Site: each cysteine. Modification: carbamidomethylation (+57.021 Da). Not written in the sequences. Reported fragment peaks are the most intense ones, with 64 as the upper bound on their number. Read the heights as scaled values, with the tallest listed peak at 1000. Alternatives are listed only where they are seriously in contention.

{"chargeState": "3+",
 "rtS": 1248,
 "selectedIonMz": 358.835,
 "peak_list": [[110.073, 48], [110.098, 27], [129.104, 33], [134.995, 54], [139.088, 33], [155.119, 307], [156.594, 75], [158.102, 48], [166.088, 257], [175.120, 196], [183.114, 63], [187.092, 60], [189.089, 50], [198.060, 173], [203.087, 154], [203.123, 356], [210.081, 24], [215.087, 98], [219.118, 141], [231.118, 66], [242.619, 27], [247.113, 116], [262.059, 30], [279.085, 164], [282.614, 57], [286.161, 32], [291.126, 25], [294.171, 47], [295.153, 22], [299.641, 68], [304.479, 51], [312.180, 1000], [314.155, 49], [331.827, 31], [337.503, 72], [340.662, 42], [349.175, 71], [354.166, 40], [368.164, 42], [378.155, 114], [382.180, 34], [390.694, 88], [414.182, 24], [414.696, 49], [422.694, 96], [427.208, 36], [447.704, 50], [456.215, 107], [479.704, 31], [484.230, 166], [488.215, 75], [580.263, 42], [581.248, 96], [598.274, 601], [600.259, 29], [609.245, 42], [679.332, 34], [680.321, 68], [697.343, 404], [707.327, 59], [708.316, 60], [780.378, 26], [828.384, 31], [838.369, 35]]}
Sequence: VM(ox)MVNGDHR, probability 60%; else VMM(ox)VNGDHR, probability 40%
The doubt is over which residue is modified.
Source protein: Histone-lysine N-methyltransferase EZH2 (EZH2, Q15910)
Residues: 699-707
Taxon: Homo sapiens
Fragment annotation (first sequence): H immonium 110.073, y2^2 156.594, y1 175.120, b2-CH4SO 183.114, internal MV-CO 203.123, a2 219.118, internal MV 231.118, y4^2 242.619, b2 247.113, internal M(ox)M 279.085, y5-NH3^2 291.126, y2-H2O 294.171, y2-NH3 295.153, y5^2 299.641, y2 312.180, b3-CH4SO 314.155, parent-CH4SO^3 337.503, y6-NH3^2 340.662, y6^2 349.175, b3 378.155, y7^2 414.696, y3 427.208, y8-CH4SO^2 456.215, y8-NH3^2 479.704, y4 484.230, y8^2 488.215, y5-H2O 580.263, y5-NH3 581.248, y5 598.274, y6-H2O 679.332, y6-NH3 680.321, y6 697.343, y7 828.384

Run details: The analysed material came from Homo sapiens. Proteolytic enzyme: trypsin. Acquired with HCD fragmentation.